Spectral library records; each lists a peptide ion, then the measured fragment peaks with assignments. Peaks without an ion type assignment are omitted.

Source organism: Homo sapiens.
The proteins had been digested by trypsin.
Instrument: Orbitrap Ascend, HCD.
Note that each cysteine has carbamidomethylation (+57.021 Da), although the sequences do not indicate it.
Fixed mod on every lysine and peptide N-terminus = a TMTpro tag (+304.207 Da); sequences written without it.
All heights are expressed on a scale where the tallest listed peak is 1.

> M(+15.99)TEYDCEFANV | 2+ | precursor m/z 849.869
120.081 | 1.00 imm(F); 136.076 | 0.32 imm(Y); 186.087 | 0.12 int(AN); 191.118 | 0.08 int(FA-CO); 215.102 | 0.16 y(2)-NH3; 219.113 | 0.06 int(FA)
232.129 | 0.15 y(2); 262.085 | 0.05 int(CE-CO); 276.065 | 0.09 int(DC); 279.098 | 0.12 int(YD); 290.080 | 0.16 int(CE); 303.166 | 0.05 y(3)
305.215 | 0.08 tag ion; 333.156 | 0.04 int(FAN); 405.108 | 0.07 int(DCE); 452.249 | 0.24 b(1); 489.299 | 0.07 b(2)-CH4SO; 553.296 | 0.18 b(2)
618.343 | 0.14 b(3)-CH4SO; 664.331 | 0.04 b(3)-H2O; 682.339 | 0.91 b(3); 781.402 | 0.08 b(4)-CH4SO; 817.408 | 0.05 a(4); 845.401 | 0.36 b(4)
896.430 | 0.34 b(5)-CH4SO; 942.420 | 0.08 b(5)-H2O; 960.428 | 0.60 b(5); 1056.461 | 0.12 b(6)-CH4SO; 1092.461 | 0.08 a(6); 1120.457 | 0.17 b(6)
1185.506 | 0.30 b(7)-CH4SO; 1221.511 | 0.10 a(7); 1249.501 | 0.57 b(7); 1332.573 | 0.07 b(8)-CH4SO; 1396.575 | 0.08 b(8)
Assignment confidence: 0.99

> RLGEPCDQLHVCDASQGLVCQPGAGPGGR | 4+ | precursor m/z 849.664
110.071 | 0.23 imm(H); 155.082 | 0.11 int(PG); 175.119 | 0.11 y(1); 226.119 | 0.08 int(QP); 244.093 | 0.09 int(DQ); 305.215 | 0.08 tag ion
443.236 | 0.11 y(5); 504.264 | 0.11 b(10)+++; 566.791 | 0.16 b(7)++; 571.294 | 0.14 y(7); 628.971 | 0.33 b(13)+++; 630.820 | 0.26 b(8)++
652.649 | 0.22 b(14)+++; 668.347 | 1.00 y(8); 681.663 | 0.18 b(15)+++; 687.367 | 0.26 b(9)++; 724.347 | 0.11 b(16)+++; 743.354 | 0.70 b(17)+++
755.891 | 0.29 b(10)++; 781.053 | 0.12 b(18)+++; 796.409 | 0.09 y(9); 805.428 | 0.16 b(11)++; 885.436 | 0.09 b(12)++; 939.409 | 0.09 y(10)-NH3
942.954 | 0.21 b(13)++; 956.435 | 0.58 y(10); 978.473 | 0.13 b(14)++; 1012.984 | 0.10 b(15)-H2O++; 1055.504 | 0.33 y(11); 1114.530 | 0.43 b(17)++
1132.573 | 0.13 b(7); 1168.590 | 0.08 y(12); 1171.070 | 0.23 b(18)++; 1220.611 | 0.10 b(19)++; 1225.608 | 0.16 y(13); 1373.719 | 0.08 b(9)
Assignment confidence: 0.99